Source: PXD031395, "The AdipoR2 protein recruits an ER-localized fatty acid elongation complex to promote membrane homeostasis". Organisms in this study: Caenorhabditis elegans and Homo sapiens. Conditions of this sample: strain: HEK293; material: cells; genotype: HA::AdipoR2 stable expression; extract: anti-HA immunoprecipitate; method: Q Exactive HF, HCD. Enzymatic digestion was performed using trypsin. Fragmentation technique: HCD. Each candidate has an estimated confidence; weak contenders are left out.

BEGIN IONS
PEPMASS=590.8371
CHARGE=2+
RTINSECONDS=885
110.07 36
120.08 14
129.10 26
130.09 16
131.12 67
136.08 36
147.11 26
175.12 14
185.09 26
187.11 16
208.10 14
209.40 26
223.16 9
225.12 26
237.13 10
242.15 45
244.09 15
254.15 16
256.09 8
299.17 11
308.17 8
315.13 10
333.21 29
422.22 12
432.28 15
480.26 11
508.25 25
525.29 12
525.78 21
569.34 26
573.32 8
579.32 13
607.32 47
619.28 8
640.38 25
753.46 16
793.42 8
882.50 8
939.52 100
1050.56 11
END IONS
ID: LQGEIAHVK(cm)K (75%)
Precursor neutral mass: 1179.660 Da
Explained peaks:
147.11 → y1
333.21 → y2
432.28 → y3
569.34 → y4
640.38 → y5
753.46 → y6
882.50 → y7
939.52 → y8
242.15 → b2
299.17 → b3
129.10 → y1-H2O
130.09 → y1-NH3
1050.56 → y9-NH3
525.29 → y9-H2O(2+)
525.78 → y9-NH3(2+)
225.12 → b2-NH3
237.13 → HV internal
308.17 → AHV internal
315.13 → QGE internal
110.07 → imm. H